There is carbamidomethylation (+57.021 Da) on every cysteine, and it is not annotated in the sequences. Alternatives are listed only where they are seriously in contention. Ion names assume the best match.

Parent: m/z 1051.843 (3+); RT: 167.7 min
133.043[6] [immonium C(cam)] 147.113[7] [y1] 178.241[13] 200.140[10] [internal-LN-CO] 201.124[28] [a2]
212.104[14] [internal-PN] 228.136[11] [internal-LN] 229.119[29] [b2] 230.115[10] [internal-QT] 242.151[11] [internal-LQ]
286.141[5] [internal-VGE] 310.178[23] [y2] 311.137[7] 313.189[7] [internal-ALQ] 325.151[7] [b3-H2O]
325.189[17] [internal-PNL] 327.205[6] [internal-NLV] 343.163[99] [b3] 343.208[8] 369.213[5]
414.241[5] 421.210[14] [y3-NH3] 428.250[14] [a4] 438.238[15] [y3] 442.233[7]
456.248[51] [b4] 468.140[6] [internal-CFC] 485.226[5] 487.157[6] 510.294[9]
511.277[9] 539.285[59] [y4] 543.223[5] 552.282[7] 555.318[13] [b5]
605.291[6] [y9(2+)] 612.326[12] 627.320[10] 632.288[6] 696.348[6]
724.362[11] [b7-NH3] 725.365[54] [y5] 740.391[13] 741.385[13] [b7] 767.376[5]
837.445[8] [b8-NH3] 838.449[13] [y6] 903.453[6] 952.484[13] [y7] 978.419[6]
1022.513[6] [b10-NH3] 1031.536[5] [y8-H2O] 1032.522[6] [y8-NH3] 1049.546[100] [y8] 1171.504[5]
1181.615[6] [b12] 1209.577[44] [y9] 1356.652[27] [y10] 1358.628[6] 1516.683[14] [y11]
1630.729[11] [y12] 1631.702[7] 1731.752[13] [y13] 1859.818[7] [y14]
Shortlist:
1) DLNLVGELQGAALQTNCFCPNLWTQYK (prob. 99%)
PTMs: only the fixed ones
Monoisotopic mass: 3152.5059 Da
Intensity explained: 83%
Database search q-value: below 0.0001
From protein: C-type LECtin (clec-63, O45444)
Location: 235-261
Protein's organism: Caenorhabditis elegans
Observed mass: 3152.507 Da
Residues whose order the peaks leave open: D1-L2, G6-E7, L8-A12

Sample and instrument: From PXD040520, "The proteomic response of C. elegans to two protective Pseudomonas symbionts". The sample originates from Caenorhabditis elegans. Conditions of this sample: material: whole body; genotype: wild type; treatment: Pseudomonas lurida MYb11; time: 12 h post L4 (young adult); medium: peptone-free medium plates. Enzymatic digestion was performed using trypsin. These are HCD spectra acquired on Orbitrap Fusion Lumos.